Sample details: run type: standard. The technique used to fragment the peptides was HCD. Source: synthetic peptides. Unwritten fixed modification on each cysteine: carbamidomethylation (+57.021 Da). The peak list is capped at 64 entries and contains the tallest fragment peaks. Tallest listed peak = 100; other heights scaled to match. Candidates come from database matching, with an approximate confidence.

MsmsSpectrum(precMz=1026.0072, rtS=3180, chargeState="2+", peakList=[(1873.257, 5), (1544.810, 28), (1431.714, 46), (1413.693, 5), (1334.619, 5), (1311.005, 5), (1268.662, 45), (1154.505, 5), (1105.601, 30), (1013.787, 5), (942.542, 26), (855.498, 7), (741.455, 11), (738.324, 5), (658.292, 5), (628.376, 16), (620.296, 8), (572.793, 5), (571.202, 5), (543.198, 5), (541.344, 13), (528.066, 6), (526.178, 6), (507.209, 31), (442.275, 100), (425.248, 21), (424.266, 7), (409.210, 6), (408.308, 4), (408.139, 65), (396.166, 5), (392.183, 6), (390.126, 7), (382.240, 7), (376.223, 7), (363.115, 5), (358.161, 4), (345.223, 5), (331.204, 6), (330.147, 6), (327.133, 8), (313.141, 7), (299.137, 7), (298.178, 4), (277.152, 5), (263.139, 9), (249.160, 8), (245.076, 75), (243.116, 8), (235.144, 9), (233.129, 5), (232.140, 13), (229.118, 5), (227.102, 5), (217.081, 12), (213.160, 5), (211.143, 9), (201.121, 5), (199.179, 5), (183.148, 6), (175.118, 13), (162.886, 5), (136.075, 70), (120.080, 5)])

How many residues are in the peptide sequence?
Peptide length = 17 residues.

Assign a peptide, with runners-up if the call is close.
DEYVLYYYSNLSVPIGR - confident

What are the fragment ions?
imm Y 136.075, y(1) 175.118, int. PI-CO 183.148, int. LS 201.121, int. PI 211.143, int. VL 213.160, a(2) 217.081, y(2) 232.140, int. YV-CO 235.144, b(2) 245.076, int. LY-CO 249.160, int. YV 263.139, int. LY 277.152, int. YY-CO 299.137, int. YY 327.133, y(3) 345.223, int. YVL 376.223, b(3)-H2O 390.126, int. EYV 392.183, b(3) 408.139, y(4)-H2O 424.266, y(4)-NH3 425.248, y(4) 442.275, b(4) 507.209, y(5) 541.344, b(5) 620.296, y(6) 628.376, y(7) 741.455, y(8) 855.498, y(9) 942.542, y(10) 1105.601, y(11) 1268.662, y(12) 1431.714, y(13) 1544.810

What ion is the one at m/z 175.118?
The peak at m/z 175.118 comes from y(1), that is, the last residue (R), charge 1+.

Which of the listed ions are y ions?
y1, y2, y3, y4, y5, y6, y7, y8, y9, y10, y11, y12 and y13.